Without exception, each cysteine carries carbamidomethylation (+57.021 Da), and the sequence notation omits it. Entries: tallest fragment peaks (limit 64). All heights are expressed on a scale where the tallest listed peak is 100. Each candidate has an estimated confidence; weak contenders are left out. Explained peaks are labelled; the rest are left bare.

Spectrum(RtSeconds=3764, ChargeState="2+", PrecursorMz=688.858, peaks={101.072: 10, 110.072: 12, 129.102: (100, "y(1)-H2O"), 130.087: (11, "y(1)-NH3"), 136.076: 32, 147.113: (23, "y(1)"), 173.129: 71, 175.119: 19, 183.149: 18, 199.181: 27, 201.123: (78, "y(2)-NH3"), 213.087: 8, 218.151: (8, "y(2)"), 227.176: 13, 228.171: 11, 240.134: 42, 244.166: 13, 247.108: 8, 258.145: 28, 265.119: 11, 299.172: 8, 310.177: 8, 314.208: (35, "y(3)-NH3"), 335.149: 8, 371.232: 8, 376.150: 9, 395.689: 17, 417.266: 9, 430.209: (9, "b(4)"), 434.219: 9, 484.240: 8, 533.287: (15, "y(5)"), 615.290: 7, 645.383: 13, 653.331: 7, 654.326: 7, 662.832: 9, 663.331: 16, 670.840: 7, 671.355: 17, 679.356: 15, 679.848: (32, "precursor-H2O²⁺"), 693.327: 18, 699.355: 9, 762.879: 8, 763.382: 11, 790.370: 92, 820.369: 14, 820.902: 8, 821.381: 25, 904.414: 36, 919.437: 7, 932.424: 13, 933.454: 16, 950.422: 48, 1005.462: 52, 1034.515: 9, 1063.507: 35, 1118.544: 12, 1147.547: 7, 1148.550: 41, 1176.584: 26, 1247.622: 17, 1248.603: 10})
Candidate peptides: {"TRGDGPFIDSLAK": "likely, 70%", "KELDTIQECIK": "unlikely, 5%"}
Looks chimeric with: GSIITNPCVVCR (2+), giving y(1) (175.119), b(3) (258.145), y(2) (335.149), y(3) (434.219), y(6) (790.370), y(7) (904.414), y(8) (1005.462), y(9) (1118.544)

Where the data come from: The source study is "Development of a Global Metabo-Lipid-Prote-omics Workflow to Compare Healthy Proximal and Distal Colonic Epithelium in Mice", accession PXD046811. Sample source (organism): Mus musculus. Sample conditions: genotype: wild type; health: healthy. Peptides were generated by digestion with trypsin. Instrument = Q Exactive HF-X; fragmentation = HCD.